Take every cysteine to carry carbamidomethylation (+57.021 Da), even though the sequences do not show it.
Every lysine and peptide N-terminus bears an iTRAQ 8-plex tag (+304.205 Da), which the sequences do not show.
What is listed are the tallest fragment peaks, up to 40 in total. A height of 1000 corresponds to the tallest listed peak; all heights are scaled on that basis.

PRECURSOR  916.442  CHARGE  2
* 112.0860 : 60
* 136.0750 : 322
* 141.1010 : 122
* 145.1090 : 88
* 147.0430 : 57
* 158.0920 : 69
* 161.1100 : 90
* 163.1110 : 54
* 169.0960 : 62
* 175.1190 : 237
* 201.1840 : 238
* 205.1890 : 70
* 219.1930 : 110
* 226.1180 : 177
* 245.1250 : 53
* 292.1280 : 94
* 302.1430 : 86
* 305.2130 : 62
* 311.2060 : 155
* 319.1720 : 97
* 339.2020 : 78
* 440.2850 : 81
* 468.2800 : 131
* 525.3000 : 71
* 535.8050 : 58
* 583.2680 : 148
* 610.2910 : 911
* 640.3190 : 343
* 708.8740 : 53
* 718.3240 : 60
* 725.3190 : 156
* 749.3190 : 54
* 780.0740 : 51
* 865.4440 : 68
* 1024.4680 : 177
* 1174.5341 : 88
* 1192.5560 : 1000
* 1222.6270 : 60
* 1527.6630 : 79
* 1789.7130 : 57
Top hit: YGDPAGLEDYQGSR
Conf.: 99%
Chemical formula: C72[13C]7H118N21[15N]O28
Monoisotopic mass: 1830.8691 Da
Explained intensity: 78%
From protein: Thioredoxin domain-containing protein (PTTT1_LOCUS926, A0A8J9T430)
Protein positions: 52-65
Organism: Phaeodactylum tricornutum
Measured neutral mass: 1830.869 Da
Interpreted peaks:
* 112.0860 : 60 = immonium R-NH3
* 136.0750 : 322 = immonium Y
* 141.1010 : 122 = int. PA-CO
* 145.1090 : 88 = n/a
* 147.0430 : 57 = n/a
* 158.0920 : 69 = y1-NH3
* 161.1100 : 90 = n/a
* 163.1110 : 54 = n/a
* 169.0960 : 62 = int. PA
* 175.1190 : 237 = y1
* 201.1840 : 238 = n/a
* 205.1890 : 70 = n/a
* 219.1930 : 110 = n/a
* 226.1180 : 177 = int. PAG
* 245.1250 : 53 = y2-NH3
* 292.1280 : 94 = int. YQ
* 302.1430 : 86 = y3-NH3
* 305.2130 : 62 = cleaved tag
* 311.2060 : 155 = n/a
* 319.1720 : 97 = y3
* 339.2020 : 78 = int. PAGL
* 440.2850 : 81 = a1
* 468.2800 : 131 = b1
* 525.3000 : 71 = b2
* 535.8050 : 58 = n/a
* 583.2680 : 148 = int. PAGLED
* 610.2910 : 911 = y5
* 640.3190 : 343 = b3
* 708.8740 : 53 = n/a
* 718.3240 : 60 = n/a
* 725.3190 : 156 = y6
* 749.3190 : 54 = n/a
* 780.0740 : 51 = n/a
* 865.4440 : 68 = b6
* 1024.4680 : 177 = y9
* 1174.5341 : 88 = y11-H2O
* 1192.5560 : 1000 = y11
* 1222.6270 : 60 = n/a
* 1527.6630 : 79 = n/a
* 1789.7130 : 57 = n/a

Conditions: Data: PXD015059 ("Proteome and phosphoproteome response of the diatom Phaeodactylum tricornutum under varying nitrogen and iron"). The analysed material came from Phaeodactylum tricornutum. Conditions of this sample: material: cells. enzyme=trypsin. Instrument = LTQ Orbitrap Velos.